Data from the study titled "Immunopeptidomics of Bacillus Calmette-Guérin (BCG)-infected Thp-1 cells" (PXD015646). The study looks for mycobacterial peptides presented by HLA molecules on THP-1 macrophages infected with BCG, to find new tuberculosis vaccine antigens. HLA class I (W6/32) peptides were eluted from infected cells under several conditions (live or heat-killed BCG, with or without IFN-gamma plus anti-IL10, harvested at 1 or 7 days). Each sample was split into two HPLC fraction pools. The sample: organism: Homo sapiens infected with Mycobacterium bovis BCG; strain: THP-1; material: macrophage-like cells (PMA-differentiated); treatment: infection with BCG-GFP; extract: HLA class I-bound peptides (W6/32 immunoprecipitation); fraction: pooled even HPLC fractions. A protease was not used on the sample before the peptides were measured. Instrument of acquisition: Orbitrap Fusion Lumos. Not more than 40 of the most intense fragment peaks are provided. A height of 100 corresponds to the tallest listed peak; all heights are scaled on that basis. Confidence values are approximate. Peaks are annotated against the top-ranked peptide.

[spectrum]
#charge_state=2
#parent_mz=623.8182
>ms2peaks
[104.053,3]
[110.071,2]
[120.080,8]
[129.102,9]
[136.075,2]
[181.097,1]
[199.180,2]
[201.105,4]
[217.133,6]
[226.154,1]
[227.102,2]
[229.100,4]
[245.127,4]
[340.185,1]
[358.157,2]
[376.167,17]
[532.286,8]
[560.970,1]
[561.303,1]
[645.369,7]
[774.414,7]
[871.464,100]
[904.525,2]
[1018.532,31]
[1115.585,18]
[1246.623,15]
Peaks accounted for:
| m/z | ion |
|---|---|
| 532.286 | y4+ |
| 645.369 | y5+ |
| 774.414 | y6+ |
| 871.464 | y7+ |
| 1018.532 | y8+ |
| 1115.585 | y9+ |
| 229.100 | b2+ |
| 376.167 | b3+ |
| 358.157 | b3-H2O+ |
| 201.105 | a2+ |
| 1246.623 | prec+ |
| 217.133 | int PF-CO |
| 227.102 | int PE |
| 245.127 | int PF |
| 340.185 | int PEL |
| 104.053 | Imm-M |
| 120.080 | Imm-F |
| 136.075 | Imm-Y |
Best match: MPFPELPRPY
Probability correct: 0.99
Modified residues: none; Explained intensity: 93%; Bond coverage: 6 of 9; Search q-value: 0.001; Neutral mass: 1245.622 Da; Order not shown by the fragments: P7-Y10